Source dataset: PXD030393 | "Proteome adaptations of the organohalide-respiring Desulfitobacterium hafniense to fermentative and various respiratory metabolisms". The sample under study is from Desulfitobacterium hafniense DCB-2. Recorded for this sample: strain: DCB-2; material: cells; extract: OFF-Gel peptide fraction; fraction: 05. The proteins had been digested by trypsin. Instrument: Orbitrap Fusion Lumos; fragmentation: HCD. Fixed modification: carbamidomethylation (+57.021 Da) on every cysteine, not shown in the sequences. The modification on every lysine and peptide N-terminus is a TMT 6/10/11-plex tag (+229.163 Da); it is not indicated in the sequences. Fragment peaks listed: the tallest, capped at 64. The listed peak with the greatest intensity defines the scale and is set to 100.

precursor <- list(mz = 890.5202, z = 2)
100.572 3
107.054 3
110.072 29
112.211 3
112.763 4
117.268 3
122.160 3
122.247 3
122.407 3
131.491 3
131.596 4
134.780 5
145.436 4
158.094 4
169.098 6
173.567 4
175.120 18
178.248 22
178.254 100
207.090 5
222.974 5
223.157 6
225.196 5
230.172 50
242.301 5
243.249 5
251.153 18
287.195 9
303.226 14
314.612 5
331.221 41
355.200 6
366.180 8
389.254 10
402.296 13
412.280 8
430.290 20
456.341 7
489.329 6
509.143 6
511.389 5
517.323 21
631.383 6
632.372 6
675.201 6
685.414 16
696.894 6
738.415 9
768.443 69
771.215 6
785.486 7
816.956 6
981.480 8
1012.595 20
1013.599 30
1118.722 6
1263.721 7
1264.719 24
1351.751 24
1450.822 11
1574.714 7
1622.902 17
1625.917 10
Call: TVSPAVLDHLETLR (99%)
Molecular formula: C76[13C]4H135N20[15N]O24
Error: +9.3 ppm
Bonds covered: 8 of 13
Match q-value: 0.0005
Protein match: Formylmethanofuran dehydrogenase subunit E region (Dhaf_2992, B8FYU2)
Protein positions: 97-110
Termini: one end was not made by the enzyme
Residues whose order the peaks leave open: P4-A5, V6-D8, L10-E11, T12-L13
Peak labels:
100.572 3 unknown
107.054 3 unknown
110.072 29 immonium H
112.211 3 unknown
112.763 4 unknown
117.268 3 unknown
122.160 3 unknown
122.247 3 unknown
122.407 3 unknown
131.491 3 unknown
131.596 4 unknown
134.780 5 unknown
145.436 4 unknown
158.094 4 y1-NH3
169.098 6 unknown
173.567 4 unknown
175.120 18 y1
178.248 22 unknown
178.254 100 unknown
207.090 5 unknown
222.974 5 unknown
223.157 6 unknown
225.196 5 unknown
230.172 50 cleaved tag
242.301 5 unknown
243.249 5 unknown
251.153 18 unknown
287.195 9 unknown
303.226 14 a1
314.612 5 unknown
331.221 41 b1
355.200 6 int(VSPA)
366.180 8 int(LDH)
389.254 10 y3
402.296 13 a2
412.280 8 b2-H2O
430.290 20 b2
456.341 7 unknown
489.329 6 a3
509.143 6 unknown
511.389 5 unknown
517.323 21 b3
631.383 6 y5
632.372 6 unknown
675.201 6 unknown
685.414 16 b5
696.894 6 unknown
738.415 9 unknown
768.443 69 y6
771.215 6 unknown
785.486 7 unknown
816.956 6 unknown
981.480 8 unknown
1012.595 20 b8
1013.599 30 unknown
1118.722 6 unknown
1263.721 7 y11
1264.719 24 unknown
1351.751 24 unknown
1450.822 11 unknown
1574.714 7 unknown
1622.902 17 unknown
1625.917 10 unknown